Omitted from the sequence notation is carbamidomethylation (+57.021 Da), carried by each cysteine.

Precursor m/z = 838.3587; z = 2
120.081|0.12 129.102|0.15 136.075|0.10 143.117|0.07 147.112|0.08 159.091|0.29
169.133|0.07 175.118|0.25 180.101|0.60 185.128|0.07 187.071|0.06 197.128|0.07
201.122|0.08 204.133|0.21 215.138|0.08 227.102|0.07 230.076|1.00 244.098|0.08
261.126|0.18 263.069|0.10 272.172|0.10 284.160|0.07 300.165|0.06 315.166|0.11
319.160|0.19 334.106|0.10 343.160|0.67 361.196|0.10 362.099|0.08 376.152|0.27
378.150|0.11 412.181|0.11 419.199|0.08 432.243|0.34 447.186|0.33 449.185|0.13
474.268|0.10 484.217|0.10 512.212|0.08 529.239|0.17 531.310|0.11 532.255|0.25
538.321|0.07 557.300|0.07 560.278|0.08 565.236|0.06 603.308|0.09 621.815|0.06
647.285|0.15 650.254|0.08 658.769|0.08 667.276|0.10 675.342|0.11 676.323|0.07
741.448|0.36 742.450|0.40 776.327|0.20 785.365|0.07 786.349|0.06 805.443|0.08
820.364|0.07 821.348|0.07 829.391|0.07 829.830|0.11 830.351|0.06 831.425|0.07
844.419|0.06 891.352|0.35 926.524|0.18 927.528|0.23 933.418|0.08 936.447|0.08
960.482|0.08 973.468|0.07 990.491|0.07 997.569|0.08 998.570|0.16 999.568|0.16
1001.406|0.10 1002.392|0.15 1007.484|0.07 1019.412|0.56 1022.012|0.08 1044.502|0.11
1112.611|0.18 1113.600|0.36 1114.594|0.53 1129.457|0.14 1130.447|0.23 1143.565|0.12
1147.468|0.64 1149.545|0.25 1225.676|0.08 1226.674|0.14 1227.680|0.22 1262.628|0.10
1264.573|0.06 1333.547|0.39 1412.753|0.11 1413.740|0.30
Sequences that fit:
#1 DNLWQQDEDGNWR | secure
Monoisotopic mass: 1674.7023 Da; Error: +0.3 ppm; Matched intensity: 37%; Cleavages seen: 10 of 12; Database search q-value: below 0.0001; Residues the ladder does not order: D1-N2, G10-N11
Fragment assignments: b2 = 230.076, b3 = 343.160, y9 = 1147.468, y8 = 1019.412, y10 = 1333.547, y7 = 891.352, immonium W = 159.091, y4 = 532.255, y1 = 175.118, y9-NH3 = 1130.447, y6 = 776.327, b4 = 529.239, y8-NH3 = 1002.392, y5 = 647.285, y9-H2O = 1129.457, a3 = 315.166, y10++ = 667.276, y2 = 361.196, y8-H2O = 1001.406, y10-NH3++ = 658.769, b4-NH3 = 512.212, y9-H2O++ = 565.236

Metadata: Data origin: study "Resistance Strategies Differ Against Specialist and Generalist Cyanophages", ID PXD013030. The sample: organism: Synechococcus; treatment: cyanophage infection. Protease: trypsin. Instrument: Q Exactive, HCD.